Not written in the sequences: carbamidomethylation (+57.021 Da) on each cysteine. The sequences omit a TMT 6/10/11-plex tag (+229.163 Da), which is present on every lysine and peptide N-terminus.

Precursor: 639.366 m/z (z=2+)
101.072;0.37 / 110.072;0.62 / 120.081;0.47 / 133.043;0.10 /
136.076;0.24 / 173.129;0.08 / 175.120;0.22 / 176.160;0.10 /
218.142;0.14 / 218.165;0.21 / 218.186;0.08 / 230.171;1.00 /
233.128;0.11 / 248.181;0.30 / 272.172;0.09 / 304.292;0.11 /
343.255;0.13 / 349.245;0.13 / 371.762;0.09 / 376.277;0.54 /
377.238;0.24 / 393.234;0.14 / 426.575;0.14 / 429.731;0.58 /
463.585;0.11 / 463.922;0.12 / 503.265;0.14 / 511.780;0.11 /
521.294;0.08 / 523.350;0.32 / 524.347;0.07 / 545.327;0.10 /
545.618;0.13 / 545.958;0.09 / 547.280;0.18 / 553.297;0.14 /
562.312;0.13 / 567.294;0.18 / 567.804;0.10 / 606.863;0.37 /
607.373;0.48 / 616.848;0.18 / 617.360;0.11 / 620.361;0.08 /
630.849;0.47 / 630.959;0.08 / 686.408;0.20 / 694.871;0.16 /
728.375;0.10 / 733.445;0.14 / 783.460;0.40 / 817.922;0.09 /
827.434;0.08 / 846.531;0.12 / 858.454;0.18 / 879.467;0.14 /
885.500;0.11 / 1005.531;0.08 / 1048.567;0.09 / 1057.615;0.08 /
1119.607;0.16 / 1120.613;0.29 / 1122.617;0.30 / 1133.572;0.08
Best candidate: YQVLLCPR
Estimated confidence: 0.90
Other candidates: -
Mods: only the fixed ones; Elemental formula: C55[13C]4H97N14[15N]O14S; Theoretical neutral mass: 1276.7165 Da; Matched intensity: 25%; Order not fixed by the main ion series: none
Peak annotations: [(175.12, "y1 +R"), (272.17, "y2 +P"), (885.50, "y7"), (393.23, "b1 +Y"), (521.29, "b2 +Q"), (620.36, "b3 +V"), (733.45, "b4 +L"), (846.53, "b5 +L"), (630.85, "p-NH3++"), (101.07, "immonium Q"), (133.04, "immonium C(cam)"), (136.08, "immonium Y"), (230.17, "tag ion")]

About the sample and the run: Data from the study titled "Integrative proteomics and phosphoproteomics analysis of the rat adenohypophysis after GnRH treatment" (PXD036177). The sample originates from Rattus norvegicus. Conditions of this sample: material: adenohypophysis; multiplexed conditions: negative control and GnRH (gonadorelin) treated. Peptides were generated by digestion with trypsin. Instrument: Q Exactive HF, HCD.